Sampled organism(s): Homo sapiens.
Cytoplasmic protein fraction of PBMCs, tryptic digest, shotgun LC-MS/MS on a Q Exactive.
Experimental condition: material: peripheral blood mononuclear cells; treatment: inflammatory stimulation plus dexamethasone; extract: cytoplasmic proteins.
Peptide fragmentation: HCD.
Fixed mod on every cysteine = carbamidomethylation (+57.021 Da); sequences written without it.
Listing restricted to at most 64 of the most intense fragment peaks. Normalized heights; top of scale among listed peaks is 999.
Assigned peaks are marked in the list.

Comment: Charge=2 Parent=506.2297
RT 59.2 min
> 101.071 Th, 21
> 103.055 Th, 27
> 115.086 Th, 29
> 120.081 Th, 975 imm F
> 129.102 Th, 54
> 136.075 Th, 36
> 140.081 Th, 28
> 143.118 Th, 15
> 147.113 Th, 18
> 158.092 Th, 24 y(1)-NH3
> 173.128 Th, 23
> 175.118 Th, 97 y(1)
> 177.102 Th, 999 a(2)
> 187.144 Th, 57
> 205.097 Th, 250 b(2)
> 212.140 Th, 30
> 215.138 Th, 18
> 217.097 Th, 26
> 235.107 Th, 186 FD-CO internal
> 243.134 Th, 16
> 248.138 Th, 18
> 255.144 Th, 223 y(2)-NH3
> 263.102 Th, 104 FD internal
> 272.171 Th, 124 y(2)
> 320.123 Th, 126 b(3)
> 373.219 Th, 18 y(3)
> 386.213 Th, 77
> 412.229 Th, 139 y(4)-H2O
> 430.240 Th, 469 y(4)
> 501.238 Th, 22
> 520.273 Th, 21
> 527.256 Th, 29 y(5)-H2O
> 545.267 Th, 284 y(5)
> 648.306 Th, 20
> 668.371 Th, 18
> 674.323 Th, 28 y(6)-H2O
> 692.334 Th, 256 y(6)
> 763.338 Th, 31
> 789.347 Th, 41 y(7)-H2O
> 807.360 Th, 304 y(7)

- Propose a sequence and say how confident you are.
  GFDFDGTPR [0.99]

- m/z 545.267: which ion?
  The peak at m/z 545.267 is assigned to y(5), which represents the last 5 residues (DGTPR), charge 1+.

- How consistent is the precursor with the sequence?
  The error is -0.9 ppm relative to the theoretical m/z of 506.2302.

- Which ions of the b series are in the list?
  b2 and b3.

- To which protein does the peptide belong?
  Proteasome subunit alpha type-7 (PSMA7, O14818), residues 135 to 143.